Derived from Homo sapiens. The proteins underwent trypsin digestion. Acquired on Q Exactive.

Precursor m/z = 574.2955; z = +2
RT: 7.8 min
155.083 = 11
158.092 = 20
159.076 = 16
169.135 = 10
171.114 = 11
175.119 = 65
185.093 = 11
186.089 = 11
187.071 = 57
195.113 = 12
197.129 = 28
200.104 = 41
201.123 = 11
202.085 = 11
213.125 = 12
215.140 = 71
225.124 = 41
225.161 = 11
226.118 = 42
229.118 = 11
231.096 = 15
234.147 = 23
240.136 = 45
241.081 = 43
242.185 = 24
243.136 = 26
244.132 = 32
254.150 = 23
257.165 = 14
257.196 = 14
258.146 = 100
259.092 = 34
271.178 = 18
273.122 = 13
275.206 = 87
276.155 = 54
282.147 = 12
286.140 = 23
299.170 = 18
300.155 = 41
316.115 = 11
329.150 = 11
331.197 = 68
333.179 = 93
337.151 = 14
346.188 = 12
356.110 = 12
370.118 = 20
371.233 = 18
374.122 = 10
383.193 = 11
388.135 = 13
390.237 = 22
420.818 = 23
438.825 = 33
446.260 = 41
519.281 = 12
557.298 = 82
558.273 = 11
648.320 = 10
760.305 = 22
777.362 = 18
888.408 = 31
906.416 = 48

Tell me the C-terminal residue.
The residue is lysine (K).

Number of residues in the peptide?
The peptide has 9 residues.

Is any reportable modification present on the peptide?
No, there is none to report.

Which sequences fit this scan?
LKEEEEDKK (confidence 99%)

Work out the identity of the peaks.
{"225.16": "b2-NH3", "242.19": "b2", "257.20": "y2-H2O", "275.21": "y2", "371.23": "b3", "390.24": "y3", "519.28": "y4", "648.32": "y5", "777.36": "y6", "888.41": "y7-H2O", "906.42": "y7"}

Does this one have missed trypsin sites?
The chain stayed uncut after K2 and K8, which makes 2.

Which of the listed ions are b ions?
b2 and b3.

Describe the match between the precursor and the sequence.
That is an error of -0.3 ppm, since the calculated m/z is 574.2957.